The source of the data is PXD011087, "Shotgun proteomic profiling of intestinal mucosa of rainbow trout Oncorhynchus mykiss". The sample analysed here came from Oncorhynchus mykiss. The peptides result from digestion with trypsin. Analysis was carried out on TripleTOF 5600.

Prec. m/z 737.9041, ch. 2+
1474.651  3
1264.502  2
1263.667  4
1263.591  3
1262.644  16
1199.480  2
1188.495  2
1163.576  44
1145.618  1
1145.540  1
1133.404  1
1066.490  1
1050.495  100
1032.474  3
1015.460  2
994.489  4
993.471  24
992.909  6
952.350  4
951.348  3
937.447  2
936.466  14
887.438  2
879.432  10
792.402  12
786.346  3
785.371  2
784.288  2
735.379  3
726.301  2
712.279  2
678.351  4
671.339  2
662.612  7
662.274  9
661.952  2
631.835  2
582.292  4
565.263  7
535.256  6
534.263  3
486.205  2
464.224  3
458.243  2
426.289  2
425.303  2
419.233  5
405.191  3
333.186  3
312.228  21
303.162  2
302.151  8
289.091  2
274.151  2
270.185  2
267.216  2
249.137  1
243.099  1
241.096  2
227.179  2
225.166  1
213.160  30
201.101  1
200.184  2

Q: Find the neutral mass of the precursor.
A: Computed: 1473.794 Da. Method: (m/z − 1.00728) × 2.

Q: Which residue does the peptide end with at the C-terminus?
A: R, that is, arginine.

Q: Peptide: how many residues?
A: 16 residues in total.

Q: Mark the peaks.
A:
213.160 b2
312.228 b3
333.186 y3
464.224 y4
582.292 y13++
631.835 y14++
678.351 y6
735.379 y7
792.402 y8
879.432 y9
993.471 y11
1032.474 y12-H2O
1050.495 y12
1163.576 y13
1262.644 y14

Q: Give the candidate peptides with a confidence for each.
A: VLVLGGGSGGITMSAR 0.99

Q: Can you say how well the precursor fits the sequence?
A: Expected m/z 737.9060; deviation -2.5 ppm.

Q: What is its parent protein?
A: Sulfide:quinone oxidoreductase, mitochondrial (A0A8C7S153), residues 48 to 63 (not unique: other genes encoding it, 1).